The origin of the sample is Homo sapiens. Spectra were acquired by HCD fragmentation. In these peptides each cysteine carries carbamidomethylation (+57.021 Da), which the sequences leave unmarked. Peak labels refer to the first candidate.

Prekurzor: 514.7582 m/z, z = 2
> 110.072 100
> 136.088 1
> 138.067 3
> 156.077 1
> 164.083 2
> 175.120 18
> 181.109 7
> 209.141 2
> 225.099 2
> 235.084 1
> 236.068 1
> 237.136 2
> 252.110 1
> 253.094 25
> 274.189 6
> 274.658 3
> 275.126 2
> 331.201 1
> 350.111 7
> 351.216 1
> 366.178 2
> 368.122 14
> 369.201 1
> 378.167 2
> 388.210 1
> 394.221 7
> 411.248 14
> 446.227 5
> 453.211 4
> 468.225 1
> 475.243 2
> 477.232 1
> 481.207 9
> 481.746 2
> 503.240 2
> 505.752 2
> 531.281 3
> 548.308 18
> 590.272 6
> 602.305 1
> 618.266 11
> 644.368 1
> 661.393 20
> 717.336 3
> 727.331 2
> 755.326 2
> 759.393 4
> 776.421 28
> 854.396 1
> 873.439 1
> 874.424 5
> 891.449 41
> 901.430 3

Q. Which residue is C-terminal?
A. That is arginine (R).

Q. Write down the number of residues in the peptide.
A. 8 residues long.

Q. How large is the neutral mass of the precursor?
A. (m/z − 1.00728) × 2 = 1027.502 Da.

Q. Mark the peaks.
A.
- Imm-H, 110.072
- y1, 175.120
- internal HV-CO, 209.141
- a2, 225.099
- b2-H2O, 235.084
- internal HV, 237.136
- b2, 253.094
- y2, 274.189
- y4^2, 274.658
- internal HH, 275.126
- y5^2, 331.201
- b3-H2O, 350.111
- internal DIH, 366.178
- b3, 368.122
- b6^2, 378.167
- internal IHH, 388.210
- y3-NH3, 394.221
- y3, 411.248
- y7^2, 446.227
- a4, 453.211
- b4, 481.207
- internal DIHH, 503.240
- prec-H2O^2, 505.752
- y4-NH3, 531.281
- y4, 548.308
- a5, 590.272
- b5, 618.266
- y5-NH3, 644.368
- y5, 661.393
- a6, 727.331
- b6, 755.326
- y6-NH3, 759.393
- y6, 776.421
- b7, 854.396
- y7-H2O, 873.439
- y7-NH3, 874.424
- y7, 891.449

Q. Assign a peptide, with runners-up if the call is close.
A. {"HDDIHHVR": "99%"}